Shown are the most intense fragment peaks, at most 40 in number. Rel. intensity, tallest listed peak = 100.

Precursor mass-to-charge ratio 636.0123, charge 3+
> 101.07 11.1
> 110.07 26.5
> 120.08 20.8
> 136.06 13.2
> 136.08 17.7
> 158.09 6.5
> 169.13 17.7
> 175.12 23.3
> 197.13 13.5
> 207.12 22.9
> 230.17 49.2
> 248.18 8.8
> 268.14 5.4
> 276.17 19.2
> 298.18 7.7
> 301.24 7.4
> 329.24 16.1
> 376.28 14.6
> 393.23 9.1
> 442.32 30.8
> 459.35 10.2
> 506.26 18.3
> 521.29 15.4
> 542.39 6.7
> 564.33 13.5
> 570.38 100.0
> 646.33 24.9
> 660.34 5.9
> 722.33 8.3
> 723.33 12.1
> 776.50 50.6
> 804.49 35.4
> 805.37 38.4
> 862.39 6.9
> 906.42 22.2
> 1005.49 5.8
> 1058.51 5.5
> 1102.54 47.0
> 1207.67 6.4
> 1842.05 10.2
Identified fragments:
- 175.12: y_1 +R
- 276.17: y_2 +T
- 506.26: y_4 +TE
- 805.37: y_7 +PSD
- 906.42: y_8 +T
- 1005.49: y_9 +V
- 1102.54: y_10 +P
- 329.24: b_1 +(tmt)-V
- 442.32: b_2 +L
- 570.38: b_3 +Q
- 804.49: b_5 +PH
- 158.09: y_1-17
- 301.24: a_1
- 542.39: a_3
- 776.50: a_5
- 169.13: int. PV-28
- 197.13: int. PV
- 298.18: int. PVT
- 101.07: immonium Q
- 110.07: immonium H
- 230.17: cleaved tag
Possible peptides:
  (tmt)-VLQPHPVTPSDTETR | secure
Calculated monoisotopic mass: 1905.0159 Da
Precursor mass error: -0.4 ppm
Share of listed intensity explained: 70%
Bond coverage: 10 of 14
Protein match: Gem-associated protein 4 (GEMIN4, P57678)
Measured neutral mass: 1905.015 Da
Order not shown by the fragments: P4-H5, P9-D11, T12-E13

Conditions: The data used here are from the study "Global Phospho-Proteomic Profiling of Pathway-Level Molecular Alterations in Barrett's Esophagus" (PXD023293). Sample species: Homo sapiens. Sample conditions: material: esophageal biopsy; multiplexed: Barrett's esophagus, paired adjacent normal and non-Barrett's control biopsies. The enzyme used for digestion was trypsin. These spectra were measured on Q Exactive HF-X. Charge deconvolution was applied to those fragments whose charge was readable.